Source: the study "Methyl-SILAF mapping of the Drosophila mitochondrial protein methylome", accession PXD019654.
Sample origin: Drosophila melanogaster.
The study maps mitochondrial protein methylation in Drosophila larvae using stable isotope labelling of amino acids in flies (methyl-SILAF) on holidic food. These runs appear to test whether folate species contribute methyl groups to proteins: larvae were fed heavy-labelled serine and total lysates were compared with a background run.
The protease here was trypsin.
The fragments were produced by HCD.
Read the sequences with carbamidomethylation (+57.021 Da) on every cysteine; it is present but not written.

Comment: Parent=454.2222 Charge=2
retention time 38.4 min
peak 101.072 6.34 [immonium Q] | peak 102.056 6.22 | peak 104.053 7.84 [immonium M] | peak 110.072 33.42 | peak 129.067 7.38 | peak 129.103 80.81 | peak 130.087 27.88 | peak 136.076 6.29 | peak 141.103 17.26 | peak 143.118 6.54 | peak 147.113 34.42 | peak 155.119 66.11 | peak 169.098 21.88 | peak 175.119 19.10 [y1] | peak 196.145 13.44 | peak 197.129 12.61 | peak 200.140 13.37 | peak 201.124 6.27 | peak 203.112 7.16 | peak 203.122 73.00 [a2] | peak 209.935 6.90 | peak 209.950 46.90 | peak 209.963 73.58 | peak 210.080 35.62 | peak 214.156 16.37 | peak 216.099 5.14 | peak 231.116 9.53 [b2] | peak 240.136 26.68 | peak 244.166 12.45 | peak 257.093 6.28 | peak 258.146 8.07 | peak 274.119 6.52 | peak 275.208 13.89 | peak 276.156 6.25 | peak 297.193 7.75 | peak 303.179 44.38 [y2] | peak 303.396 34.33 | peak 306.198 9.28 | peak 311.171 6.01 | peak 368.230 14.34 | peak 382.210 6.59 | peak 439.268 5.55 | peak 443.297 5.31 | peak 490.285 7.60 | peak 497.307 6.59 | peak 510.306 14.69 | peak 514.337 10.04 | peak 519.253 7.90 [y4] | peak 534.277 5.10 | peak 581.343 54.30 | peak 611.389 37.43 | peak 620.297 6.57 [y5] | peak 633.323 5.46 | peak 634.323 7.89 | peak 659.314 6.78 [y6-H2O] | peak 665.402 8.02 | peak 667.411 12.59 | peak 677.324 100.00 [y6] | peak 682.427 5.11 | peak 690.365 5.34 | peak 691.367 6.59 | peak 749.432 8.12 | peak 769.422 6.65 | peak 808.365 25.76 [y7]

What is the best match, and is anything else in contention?
VMGTTDQR (confident, 99%)

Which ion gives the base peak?
That's y6 at m/z 677.324, in other words the last 6 residues (GTTDQR), charge 1+.

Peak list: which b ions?
b2.